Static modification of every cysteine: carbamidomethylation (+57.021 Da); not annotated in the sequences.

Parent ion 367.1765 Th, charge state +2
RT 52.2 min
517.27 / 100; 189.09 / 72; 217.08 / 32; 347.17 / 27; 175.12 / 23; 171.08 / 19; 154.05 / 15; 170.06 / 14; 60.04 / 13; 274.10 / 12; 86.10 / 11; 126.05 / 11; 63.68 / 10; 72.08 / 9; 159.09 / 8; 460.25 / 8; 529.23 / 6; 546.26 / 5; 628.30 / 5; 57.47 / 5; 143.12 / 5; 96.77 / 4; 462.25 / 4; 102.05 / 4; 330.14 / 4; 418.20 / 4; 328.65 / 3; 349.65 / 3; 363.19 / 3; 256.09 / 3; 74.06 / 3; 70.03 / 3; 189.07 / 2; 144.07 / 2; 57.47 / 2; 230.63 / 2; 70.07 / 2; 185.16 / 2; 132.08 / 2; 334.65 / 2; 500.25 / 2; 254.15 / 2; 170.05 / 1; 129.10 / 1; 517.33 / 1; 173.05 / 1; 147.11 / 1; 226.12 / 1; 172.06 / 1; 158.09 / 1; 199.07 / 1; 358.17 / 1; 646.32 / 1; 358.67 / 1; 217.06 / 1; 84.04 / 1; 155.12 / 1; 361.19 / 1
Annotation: 175.12 = y1; 347.17 = y3; 460.25 = y4; 230.63 = y4++; 517.27 = y5; 646.32 = y6; 217.08 = b2; 274.10 = b3; 158.09 = y1-NH3; 330.14 = y3-NH3; 500.25 = y5-NH3; 628.30 = y6-H2O; 199.07 = b2-H2O; 256.09 = b3-H2O; 60.04 = a1; 189.09 = a2; 358.17 = prec-H2O++; 173.05 = int. GD; 84.04 = imm(E-H2O); 86.10 = imm(L/I); 102.05 = imm(E)
Leading candidate: SEGLGDR
Conf.: confident, 99%
Alternative assignments: -
Modifications: none | Calculated monoisotopic mass: 732.3402 Da | Share of listed intensity explained: 67% | Precursor neutral mass: 732.338 Da

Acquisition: Conditions of this sample: organism: Synechococcus; treatment: cyanophage infection. Digestion: trypsin. Setup: Q Exactive, HCD.